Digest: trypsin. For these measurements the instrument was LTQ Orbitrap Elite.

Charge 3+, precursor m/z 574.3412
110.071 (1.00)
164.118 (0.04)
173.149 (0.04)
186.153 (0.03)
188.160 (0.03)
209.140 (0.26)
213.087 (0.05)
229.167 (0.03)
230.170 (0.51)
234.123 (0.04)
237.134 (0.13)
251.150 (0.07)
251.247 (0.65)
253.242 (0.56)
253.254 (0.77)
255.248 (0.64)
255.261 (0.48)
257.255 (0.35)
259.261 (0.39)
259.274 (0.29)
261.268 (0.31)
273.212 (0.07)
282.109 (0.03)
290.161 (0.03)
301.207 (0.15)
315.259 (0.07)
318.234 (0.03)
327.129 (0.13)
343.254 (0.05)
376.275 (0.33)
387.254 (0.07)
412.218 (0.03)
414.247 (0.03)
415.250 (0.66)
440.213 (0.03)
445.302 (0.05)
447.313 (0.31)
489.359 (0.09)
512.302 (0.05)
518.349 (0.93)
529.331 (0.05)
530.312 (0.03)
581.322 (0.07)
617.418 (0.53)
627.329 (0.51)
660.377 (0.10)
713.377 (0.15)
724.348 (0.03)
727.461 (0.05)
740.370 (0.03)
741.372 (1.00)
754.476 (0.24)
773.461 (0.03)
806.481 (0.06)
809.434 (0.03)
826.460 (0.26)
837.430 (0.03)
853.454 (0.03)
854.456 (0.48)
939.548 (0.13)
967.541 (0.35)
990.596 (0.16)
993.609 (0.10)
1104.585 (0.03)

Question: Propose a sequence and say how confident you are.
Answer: (tmt)-ANPN(deam)NLLHVAAK(tmt) (95%)

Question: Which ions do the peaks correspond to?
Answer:
741.372	b5
110.071	H immonium
518.349	y3
415.250	b2
617.418	y4
627.329	b4
230.170	cleaved tag
854.456	b6
967.541	b7
376.275	y1
447.313	y2
209.140	internal-HV-CO
826.460	a6
754.476	y5
301.207	b1
713.377	a5
939.548	a7
327.129	internal-NPN(deam)
237.134	internal-HV
387.254	a2
273.212	a1
251.150	internal-LH
213.087	internal-PN(deam)
512.302	b3
440.213	internal-PN(deam)NL
837.430	b6-NH3
724.348	b5-NH3